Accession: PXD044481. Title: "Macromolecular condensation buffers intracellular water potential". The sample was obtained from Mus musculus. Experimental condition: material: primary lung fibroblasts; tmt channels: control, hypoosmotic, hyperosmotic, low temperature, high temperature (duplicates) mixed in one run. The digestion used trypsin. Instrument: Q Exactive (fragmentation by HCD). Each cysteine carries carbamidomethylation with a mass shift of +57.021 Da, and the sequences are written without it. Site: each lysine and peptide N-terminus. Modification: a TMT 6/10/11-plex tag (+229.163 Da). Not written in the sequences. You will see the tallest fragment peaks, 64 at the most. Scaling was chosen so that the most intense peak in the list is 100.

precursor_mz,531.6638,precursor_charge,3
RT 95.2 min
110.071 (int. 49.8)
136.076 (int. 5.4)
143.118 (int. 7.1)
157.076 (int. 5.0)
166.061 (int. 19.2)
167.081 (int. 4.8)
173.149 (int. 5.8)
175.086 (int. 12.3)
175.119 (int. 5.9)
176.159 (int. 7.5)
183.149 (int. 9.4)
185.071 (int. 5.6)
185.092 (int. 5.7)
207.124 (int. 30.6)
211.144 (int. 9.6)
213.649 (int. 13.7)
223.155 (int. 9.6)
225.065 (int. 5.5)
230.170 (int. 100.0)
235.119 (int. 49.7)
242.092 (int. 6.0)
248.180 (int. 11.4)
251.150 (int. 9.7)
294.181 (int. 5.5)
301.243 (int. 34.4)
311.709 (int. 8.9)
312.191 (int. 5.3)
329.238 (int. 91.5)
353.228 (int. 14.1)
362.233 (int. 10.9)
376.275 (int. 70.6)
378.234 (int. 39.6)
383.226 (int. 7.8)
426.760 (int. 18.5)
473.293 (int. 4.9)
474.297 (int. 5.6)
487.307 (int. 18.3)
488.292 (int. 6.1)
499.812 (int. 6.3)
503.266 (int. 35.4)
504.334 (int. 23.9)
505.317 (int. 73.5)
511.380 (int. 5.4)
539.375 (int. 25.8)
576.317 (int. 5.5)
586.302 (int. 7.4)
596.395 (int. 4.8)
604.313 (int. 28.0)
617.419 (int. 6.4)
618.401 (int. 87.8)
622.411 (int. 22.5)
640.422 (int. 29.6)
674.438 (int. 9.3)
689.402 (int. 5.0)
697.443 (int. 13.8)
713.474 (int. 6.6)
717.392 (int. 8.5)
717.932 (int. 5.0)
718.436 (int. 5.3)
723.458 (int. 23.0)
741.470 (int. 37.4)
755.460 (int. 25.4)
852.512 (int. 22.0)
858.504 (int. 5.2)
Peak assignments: y1 +K at 376.275, y2 +E at 505.317, y3 +L at 618.401, y4 +H at 755.460, y4^2+ at 378.234, y5 +P at 852.512, y5^2+ at 426.760, b1 +V at 329.238, b3 +PL at 539.375, b4 +T at 640.422, b5 +T at 741.470, b7^2+ +PH at 488.292, y2-18 at 487.307, b4-18 at 622.411, b5-18 at 723.458, a1 at 301.243, a3 at 511.380, a5 at 713.474, int(PL-28) at 183.149, int(PH-28) at 207.124, int(PL) at 211.144, int(HL-28) at 223.155, int(PH) at 235.119, int(HL) at 251.150, int(PLT-18) at 294.181, int(PLT) at 312.191, H immonium at 110.071, intact tag at 230.170
Putative peptide: VPLTTPHLEK, very strong, 99%
Modified residues: only the fixed ones
Error: -0.5 ppm
Intensity explained: 73%
Bond coverage: 8 of 9
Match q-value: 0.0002
Protein's organism: Mus musculus
Residues the ladder does not order: P2-L3